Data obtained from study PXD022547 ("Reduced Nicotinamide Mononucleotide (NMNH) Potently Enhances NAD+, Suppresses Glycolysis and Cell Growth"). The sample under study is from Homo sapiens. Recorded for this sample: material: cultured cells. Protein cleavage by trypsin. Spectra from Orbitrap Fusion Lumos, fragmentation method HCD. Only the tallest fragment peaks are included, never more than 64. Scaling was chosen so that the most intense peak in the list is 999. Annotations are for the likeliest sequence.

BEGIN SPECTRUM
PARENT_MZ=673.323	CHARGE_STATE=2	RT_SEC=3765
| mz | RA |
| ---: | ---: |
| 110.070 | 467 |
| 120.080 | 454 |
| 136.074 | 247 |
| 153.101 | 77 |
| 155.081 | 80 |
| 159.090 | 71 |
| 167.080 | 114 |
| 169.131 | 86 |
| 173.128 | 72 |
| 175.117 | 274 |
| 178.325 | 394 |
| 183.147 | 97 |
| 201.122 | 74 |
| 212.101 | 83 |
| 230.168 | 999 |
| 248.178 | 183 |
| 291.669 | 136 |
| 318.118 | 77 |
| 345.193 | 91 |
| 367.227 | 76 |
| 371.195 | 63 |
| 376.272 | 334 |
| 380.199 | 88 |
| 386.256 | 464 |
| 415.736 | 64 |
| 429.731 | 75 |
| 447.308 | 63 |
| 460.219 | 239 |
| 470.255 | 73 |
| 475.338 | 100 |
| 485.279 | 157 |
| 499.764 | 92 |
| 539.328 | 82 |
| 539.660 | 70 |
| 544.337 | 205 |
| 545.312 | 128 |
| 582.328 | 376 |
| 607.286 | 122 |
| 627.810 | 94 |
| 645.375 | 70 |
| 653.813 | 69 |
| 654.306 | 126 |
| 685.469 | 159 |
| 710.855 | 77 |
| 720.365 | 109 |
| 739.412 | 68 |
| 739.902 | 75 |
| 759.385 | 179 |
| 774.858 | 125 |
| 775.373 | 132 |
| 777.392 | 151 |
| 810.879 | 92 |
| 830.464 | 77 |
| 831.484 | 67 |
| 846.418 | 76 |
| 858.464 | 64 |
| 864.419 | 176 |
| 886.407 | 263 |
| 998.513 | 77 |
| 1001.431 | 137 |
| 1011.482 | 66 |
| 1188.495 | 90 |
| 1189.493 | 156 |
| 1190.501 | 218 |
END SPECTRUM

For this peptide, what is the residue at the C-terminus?
Arginine, i.e. R.

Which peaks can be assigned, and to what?
230.168 = tag ion, 120.080 = immonium F, 175.117 = y1, 886.407 = y7, 460.219 = b2, 759.385 = b5-18, 864.419 = b6, 777.392 = b5, 1001.431 = y8, 607.286 = b3, 720.365 = b4, 345.193 = b1, 318.118 = y2-17, 846.418 = b6-18, 1011.482 = b7

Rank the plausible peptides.
[+229.1629]-DDFLGSFC[+57.0215]R (confidence 99%)